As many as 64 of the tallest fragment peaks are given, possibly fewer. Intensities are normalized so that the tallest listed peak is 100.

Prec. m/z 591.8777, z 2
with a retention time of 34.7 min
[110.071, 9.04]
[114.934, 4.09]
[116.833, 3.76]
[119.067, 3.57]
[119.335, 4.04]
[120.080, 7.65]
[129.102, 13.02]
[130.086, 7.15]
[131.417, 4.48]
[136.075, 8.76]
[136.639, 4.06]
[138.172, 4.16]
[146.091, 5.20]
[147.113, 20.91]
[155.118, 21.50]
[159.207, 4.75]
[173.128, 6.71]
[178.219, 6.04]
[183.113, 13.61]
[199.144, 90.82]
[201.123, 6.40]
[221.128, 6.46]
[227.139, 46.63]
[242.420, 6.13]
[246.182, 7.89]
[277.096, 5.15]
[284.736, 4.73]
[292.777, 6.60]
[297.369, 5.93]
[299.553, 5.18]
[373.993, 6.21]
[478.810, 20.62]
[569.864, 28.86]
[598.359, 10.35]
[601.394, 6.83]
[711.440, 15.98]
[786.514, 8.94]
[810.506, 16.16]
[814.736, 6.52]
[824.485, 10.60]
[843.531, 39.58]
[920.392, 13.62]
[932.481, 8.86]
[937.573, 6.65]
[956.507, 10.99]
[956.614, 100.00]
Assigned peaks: y1 +K = 147.11; y2 +V = 246.18; y5 +IEI = 601.39; y7 +GK = 786.51; y8 +G = 843.53; y9 +L = 956.61; y9²⁺ = 478.81; b2 +[Delta:H(2)C(2)]-TV = 227.14; b8 = 824.49; b9 +I = 937.57; y1-H2O = 129.10; y1-NH3 = 130.09; a2 = 199.14
Plausible peptides:
  [Delta:H(2)C(2)]-TVLGGKIEIVK (prob. 0.60)
  other (prob. 0.40)

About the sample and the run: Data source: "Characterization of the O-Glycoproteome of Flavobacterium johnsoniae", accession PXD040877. The sample under study is from Flavobacterium johnsoniae UW101. The sample was digested using trypsin. Acquired on Orbitrap Fusion Lumos.